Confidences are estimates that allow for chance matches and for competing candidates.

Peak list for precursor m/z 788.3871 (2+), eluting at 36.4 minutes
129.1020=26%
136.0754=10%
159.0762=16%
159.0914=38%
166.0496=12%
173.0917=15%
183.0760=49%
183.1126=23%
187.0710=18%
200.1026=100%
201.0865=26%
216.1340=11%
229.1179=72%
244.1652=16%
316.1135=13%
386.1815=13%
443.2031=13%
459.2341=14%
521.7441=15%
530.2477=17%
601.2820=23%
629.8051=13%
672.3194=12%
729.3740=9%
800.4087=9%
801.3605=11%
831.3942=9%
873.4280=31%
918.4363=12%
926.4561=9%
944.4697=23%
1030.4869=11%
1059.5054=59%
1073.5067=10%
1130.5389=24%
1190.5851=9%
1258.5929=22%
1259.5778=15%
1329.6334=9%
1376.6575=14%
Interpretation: AQWGSKPSTSLDAEV
Conf.: firm
Alternative assignments: none in contention
Mods: none
Formula: C68H106N18O25
Monoisotopic mass: 1574.7577 Da
Precursor error: +1.3 ppm
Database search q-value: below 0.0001
Organism: Mus musculus
Peak labels: 200.1026 [b2+] | 229.1179 [y2-H2O+] | 183.0760 [b2-NH3+] | 159.0914 [W immonium] | 201.0865 [internal-AE] | 601.2820 [internal-PSTSLD] | 1258.5929 [b12+] | 187.0710 [internal-DA] | 159.0762 [internal-DA-CO] | 173.0917 [internal-AE-CO] | 1376.6575 [y13+] | 459.2341 [internal-WGSK] | 443.2031 [b4+] | 316.1135 [internal-DAE] | 386.1815 [b3+] | 629.8051 [b12++] | 918.4363 [y9+] | 1030.4869 [b10+] | 216.1340 [internal-SK] | 1190.5851 [y12+] | 1329.6334 [b13+]

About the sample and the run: The biological source of the sample is Mus musculus. Enzyme used for proteolysis: trypsin. Note that the data were acquired on Orbitrap Eclipse with HCD fragmentation.